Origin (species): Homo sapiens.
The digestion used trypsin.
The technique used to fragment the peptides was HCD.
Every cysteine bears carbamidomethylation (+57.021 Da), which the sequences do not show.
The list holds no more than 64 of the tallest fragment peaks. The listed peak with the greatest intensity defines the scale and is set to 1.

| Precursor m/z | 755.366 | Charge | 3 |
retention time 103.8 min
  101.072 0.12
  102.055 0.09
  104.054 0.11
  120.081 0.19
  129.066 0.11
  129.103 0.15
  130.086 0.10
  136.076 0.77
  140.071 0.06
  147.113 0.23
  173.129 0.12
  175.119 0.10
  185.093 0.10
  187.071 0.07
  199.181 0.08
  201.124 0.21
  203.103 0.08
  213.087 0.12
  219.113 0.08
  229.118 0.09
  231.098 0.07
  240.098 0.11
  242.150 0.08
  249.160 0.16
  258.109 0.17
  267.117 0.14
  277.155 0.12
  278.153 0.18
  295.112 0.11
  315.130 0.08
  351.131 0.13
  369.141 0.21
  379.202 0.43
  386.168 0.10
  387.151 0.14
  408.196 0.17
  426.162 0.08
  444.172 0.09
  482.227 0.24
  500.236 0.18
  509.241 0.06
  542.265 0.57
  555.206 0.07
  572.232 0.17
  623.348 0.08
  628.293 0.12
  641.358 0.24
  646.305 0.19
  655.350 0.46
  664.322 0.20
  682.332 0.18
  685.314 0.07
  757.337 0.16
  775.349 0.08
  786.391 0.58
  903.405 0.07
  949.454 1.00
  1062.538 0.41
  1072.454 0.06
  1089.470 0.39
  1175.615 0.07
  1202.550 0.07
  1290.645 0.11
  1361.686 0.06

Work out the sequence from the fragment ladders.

The precursor m/z of 755.366 at charge 3+ translates to a neutral mass of 2263.076 Da.

y ions, from the C-terminus, starting at water plus a proton (19.018):
y1 147.113: +128.095 = K
y2 278.153: +131.040 = M
y3 379.202: +101.049 = T
y4 542.265: +163.063 = Y
y5 655.350: +113.085 = L/I
y6 786.391: +131.041 = M
y7 949.454: +163.063 = Y
y8 1062.538: +113.084 = L/I
y9 1175.615: +113.077 = L/I
y10 1290.645: +115.030 = D
y11 1361.686: +71.041 = A
End of the y ladder to MH+: 902.40 = a stretch that the mass alone does not identify

b ladder, starting at 1.007 for a proton, read from the N-terminus:
b2 231.098: +230.091 = a gap that fits E + T, or M + V (order open)
b 646.305: +415.207 = a stretch that the mass alone does not identify
b 775.349: +129.044 = E
b 903.405: +128.056 = Q
b 1089.470: +186.065 = a gap that fits W, or A + D, or E + G (order open)
b 1202.550: +113.080 = L/I

Putting the steps together: [gap 230.091][gap 415.207]EQADLLYMLYTMK. This is not a full sequence. L = Leu or Ile.

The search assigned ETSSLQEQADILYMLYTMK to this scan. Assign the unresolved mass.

- ET: calculated 230.090, observed 230.091
- SSLQ: calculated 415.207, observed 415.207
Calculated mass 2263.075 Da; observed 2263.076 Da.

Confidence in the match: 99%
Fragment ions: {"147.11": "y1 +K", "278.15": "y2 +M", "379.20": "y3 +T", "542.27": "y4 +Y", "655.35": "y5 +L", "786.39": "y6 +M", "949.45": "y7 +Y", "1062.54": "y8 +L", "1175.62": "y9 +I", "1290.65": "y10 +D", "1361.69": "y11 +A", "231.10": "b2 +ET", "646.31": "b6", "775.35": "b7 +E", "903.41": "b8 +Q", "1089.47": "b10 +AD", "1202.55": "b11 +I", "129.10": "y1-H2O", "130.09": "y1-NH3", "213.09": "b2-H2O", "387.15": "b4-H2O", "500.24": "b5-H2O", "628.29": "b6-H2O", "757.34": "b7-H2O", "1072.45": "b10-NH3", "102.06": "a1", "203.10": "a2", "173.13": "internal SL-CO", "187.07": "internal AD", "201.12": "internal SL", "229.12": "internal DI", "240.10": "internal QE-H2O", "242.15": "internal LQ", "249.16": "internal LY-CO", "258.11": "internal QE", "267.12": "internal YM-CO", "277.16": "internal LY", "295.11": "internal YM", "315.13": "internal QAD", "386.17": "internal QEQ", "408.20": "internal LYM", "444.17": "internal EQAD", "509.24": "internal MLYT", "101.07": "imm(Q)", "104.05": "imm(M)", "136.08": "imm(Y)"}